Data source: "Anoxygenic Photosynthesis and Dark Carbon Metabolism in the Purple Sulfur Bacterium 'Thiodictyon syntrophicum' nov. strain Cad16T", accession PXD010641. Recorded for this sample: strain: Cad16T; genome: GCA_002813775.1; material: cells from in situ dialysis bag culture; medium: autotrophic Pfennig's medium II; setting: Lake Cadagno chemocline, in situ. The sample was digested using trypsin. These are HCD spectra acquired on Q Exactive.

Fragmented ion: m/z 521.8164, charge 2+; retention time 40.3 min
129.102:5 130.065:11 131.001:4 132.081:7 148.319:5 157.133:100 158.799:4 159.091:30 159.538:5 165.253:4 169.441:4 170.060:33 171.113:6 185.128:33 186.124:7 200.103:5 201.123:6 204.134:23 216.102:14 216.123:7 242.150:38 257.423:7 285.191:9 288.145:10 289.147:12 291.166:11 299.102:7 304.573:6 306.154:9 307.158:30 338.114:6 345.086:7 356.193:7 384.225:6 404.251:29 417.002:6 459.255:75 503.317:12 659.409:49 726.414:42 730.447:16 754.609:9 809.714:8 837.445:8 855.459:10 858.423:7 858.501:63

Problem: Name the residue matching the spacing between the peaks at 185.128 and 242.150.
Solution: The gap amounts to 57.022; the matching residue is glycine (G) at residue mass 57.021.

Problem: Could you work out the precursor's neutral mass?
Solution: First m/z − 1.00728, then × 2: 1041.618 Da.

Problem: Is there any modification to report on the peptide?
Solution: No reportable modification.

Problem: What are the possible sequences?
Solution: ALGAAGVVTVGK - 0.99

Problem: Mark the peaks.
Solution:
m/z 129.102: y1-H2O
m/z 157.133: a2
m/z 171.113: LG internal
m/z 185.128: b2
m/z 186.124: y2-H2O
m/z 200.103: GAA internal
m/z 201.123: VT internal
m/z 204.134: y2
m/z 242.150: b3
m/z 285.191: y3-H2O
m/z 384.225: b5
m/z 404.251: y4
m/z 503.317: y5
m/z 659.409: y7
m/z 730.447: y8
m/z 858.501: y10
Further peaks fit a co-eluting peptide: WEGPLPASGK, charge 2, m/z 521.27; its peaks: y3 291.166, y5 459.255, y8 726.414, y9 855.459